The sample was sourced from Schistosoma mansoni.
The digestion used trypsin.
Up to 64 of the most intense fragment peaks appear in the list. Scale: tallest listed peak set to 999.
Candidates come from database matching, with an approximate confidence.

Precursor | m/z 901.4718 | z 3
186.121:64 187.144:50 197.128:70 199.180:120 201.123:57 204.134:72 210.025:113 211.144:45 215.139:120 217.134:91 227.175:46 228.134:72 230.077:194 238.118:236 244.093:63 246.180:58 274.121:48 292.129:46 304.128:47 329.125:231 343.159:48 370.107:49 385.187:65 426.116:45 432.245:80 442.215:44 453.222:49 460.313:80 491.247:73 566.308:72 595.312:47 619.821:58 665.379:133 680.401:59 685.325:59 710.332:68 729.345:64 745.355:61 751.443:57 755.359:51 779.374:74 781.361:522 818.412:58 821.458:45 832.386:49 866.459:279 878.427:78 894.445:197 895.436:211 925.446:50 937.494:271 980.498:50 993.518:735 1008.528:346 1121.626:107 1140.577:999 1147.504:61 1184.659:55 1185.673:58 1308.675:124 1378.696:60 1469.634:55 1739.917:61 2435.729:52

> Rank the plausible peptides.
DNVPFHAIVFPAC(+57.02)LLAADAGYTLVK - 99%

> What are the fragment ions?
187.144	TL-CO internal
197.128	VP internal
199.180	LL-CO internal
215.139	TL internal
227.175	LL internal
230.077	b(2)
244.093	DAG internal
246.180	y(2)
274.121	C(+57.02)L internal
292.129	AGY internal
329.125	PAC(+57.02) internal
453.222	PFHA internal
460.313	y(4)
566.308	PFHAI internal
665.379	PFHAIV internal
680.401	y(6)
710.332	b(6)
751.443	y(7)
781.361	b(7)
866.459	y(8)
894.445	b(8)
937.494	y(9)
993.518	b(9)
1008.528	y(10)
1121.626	y(11)
1140.577	b(10)
1308.675	b(12)

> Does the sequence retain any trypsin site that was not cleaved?
There are none.

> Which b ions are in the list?
b2, b6, b7, b8, b9, b10 and b12.

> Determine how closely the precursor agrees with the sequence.
The calculated m/z comes out at 901.4719, for an error of -0.1 ppm.